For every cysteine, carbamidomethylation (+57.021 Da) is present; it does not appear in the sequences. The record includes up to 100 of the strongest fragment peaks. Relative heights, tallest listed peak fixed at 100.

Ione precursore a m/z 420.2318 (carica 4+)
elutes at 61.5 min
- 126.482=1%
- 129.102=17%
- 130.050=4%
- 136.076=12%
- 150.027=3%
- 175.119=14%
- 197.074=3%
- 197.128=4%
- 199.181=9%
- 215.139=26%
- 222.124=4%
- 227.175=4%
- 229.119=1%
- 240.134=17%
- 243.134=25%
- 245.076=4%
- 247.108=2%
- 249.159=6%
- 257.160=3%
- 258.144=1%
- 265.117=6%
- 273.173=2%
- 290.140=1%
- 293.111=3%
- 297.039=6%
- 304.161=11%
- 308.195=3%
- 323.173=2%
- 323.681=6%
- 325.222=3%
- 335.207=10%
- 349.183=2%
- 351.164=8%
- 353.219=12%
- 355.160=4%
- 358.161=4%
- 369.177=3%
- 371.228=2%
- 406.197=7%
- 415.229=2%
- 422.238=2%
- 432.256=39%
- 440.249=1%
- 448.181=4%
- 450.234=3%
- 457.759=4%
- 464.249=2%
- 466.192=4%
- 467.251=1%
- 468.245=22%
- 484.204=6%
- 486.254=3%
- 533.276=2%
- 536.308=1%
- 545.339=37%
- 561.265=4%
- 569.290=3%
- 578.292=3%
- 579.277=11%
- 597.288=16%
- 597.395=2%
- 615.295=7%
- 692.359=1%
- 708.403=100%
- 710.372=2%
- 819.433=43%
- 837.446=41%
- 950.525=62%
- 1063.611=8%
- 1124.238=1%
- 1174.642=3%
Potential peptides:
1) EKIDELLEYIKER | high
Formula: C75H124N18O25
Calculated mass: 1676.8985 Da
Matched intensity: 79%
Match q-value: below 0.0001
Organism: Sordaria macrospora
Observed mass: 1676.898 Da
Order not shown by the fragments: E1-K2
Assignments: {"y1": 175.119, "y2": 304.161, "y3": 432.256, "y4": 545.339, "y4^2": 273.173, "y5": 708.403, "y6": 837.446, "y7": 950.525, "y8": 1063.611, "b2": 258.144, "b3": 371.228, "b4": 486.254, "b5": 615.295, "y3-17": 415.229, "y6-18": 819.433, "y7-17^2": 467.251, "y9-18": 1174.642, "b2-18": 240.134, "b3-18": 353.219, "b4-18": 468.245, "b5-18": 597.288, "b6-18": 710.372, "internal-LL-28": 199.181, "internal-EL-28": 215.139, "internal-LL": 227.175, "internal-ID": 229.119, "internal-EL": 243.134, "internal-DE": 245.076, "internal-EY-28": 265.117, "internal-EY": 293.111, "internal-IDE": 358.161, "internal-LEY": 406.197, "imm. Y": 136.076}

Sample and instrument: The biological source of the sample is Sordaria macrospora. Recorded for this sample: strain: R19027 (wild type); genotype: wild type; genome: PRJNA391581; material: mycelium; time: 7 days; medium: BMM liquid medium; method: trypsin digestion, pH 8. The protein sample was treated with trypsin for digestion.